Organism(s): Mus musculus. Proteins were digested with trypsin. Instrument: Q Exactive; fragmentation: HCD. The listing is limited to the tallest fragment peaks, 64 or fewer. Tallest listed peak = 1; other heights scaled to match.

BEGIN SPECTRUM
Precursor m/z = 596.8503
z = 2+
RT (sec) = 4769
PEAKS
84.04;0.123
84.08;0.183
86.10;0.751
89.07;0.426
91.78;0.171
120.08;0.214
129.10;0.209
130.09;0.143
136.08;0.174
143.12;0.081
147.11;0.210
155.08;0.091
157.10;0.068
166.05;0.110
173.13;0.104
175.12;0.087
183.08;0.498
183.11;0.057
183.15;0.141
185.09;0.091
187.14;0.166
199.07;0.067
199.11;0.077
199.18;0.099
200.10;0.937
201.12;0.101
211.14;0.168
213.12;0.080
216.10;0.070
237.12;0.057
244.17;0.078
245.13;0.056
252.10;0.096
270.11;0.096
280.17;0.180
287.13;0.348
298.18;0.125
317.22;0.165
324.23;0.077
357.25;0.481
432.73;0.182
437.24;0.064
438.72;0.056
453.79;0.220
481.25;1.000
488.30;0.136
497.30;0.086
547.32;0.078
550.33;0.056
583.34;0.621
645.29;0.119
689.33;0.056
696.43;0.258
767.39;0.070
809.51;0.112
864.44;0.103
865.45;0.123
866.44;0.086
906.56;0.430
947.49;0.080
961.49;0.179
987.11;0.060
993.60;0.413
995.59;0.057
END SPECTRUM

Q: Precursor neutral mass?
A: Result 1191.686 Da; calc: (m/z − 1.00728) × 2.

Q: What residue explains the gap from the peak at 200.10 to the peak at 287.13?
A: The interval measures 87.03 and matches serine (S), residue mass 87.03.

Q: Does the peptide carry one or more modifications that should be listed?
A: No.

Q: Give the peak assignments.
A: y1 = 147.11, y3 = 357.25, y5 = 583.34, y6 = 696.43, y7 = 809.51, y8 = 906.56, y8++ = 453.79, y9 = 993.60, y9++ = 497.30, b2 = 200.10, b3 = 287.13, y1-H2O = 129.10, y1-NH3 = 130.09, y9-H2O++ = 488.30, b2-NH3 = 183.08, b3-NH3 = 270.11, int(SP-CO) = 157.10, int(PL-CO) = 183.15, int(SP) = 185.09, int(PL) = 211.14, int(QS) = 216.10, int(SPL-H2O) = 280.17, int(SPL) = 298.18, int(PLL) = 324.23, int(LPEP) = 437.24, int(PLLPE) = 550.33, Imm-E-H2O = 84.04, Imm-K-NH3 = 84.08, Imm-L/I = 86.10

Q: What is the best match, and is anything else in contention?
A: AQSPLLPEPLK (very high)

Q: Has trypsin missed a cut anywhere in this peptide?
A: It has none.

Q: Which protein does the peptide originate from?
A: Microtubule-associated protein 6 (Map6, Q7TSJ2), residues 685 to 695.

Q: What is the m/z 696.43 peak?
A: The peak at m/z 696.43 is y6: the last 6 residues (LPEPLK), charge 1+.